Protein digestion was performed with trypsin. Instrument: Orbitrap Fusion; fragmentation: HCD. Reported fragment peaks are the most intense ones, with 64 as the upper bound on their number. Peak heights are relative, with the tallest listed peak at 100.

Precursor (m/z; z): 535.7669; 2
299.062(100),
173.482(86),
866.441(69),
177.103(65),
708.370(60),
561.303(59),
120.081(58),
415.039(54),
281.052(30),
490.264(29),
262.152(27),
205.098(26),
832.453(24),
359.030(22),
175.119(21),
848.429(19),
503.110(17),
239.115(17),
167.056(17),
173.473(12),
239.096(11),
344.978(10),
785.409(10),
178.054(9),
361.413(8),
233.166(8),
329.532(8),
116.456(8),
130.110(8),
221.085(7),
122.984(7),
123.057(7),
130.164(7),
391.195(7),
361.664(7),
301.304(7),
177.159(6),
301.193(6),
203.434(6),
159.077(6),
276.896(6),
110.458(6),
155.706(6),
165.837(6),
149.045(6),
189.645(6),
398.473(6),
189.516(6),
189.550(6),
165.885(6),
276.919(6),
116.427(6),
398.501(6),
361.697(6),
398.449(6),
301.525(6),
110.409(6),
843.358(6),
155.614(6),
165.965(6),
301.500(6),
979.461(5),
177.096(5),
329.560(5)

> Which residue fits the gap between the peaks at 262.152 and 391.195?
Gap 129.043: glutamate (E), residue mass 129.043.

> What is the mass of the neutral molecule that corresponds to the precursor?
Result 1069.519 Da; calc: (m/z − 1.00728) × 2.

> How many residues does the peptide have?
The peptide has 10 residues.

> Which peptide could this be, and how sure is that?
1. GFGTFAVESR | 0.99

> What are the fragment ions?
120.081 [F immonium] | 175.119 [y1] | 177.103 [a2] | 205.098 [b2] | 262.152 [y2] | 391.195 [y3] | 490.264 [y4] | 561.303 [y5] | 708.370 [y6] | 848.429 [y8-H2O] | 866.441 [y8]

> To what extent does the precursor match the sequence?
The theoretical m/z is 535.7669, which gives an error of 0.0 ppm.

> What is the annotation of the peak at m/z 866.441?
The m/z 866.441 peak is y8, meaning the last 8 residues (GTFAVESR), charge 1+.

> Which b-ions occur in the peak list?
b2.

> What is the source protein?
DNA-binding protein HU (hup-3, Q72B43), residues 46 to 55.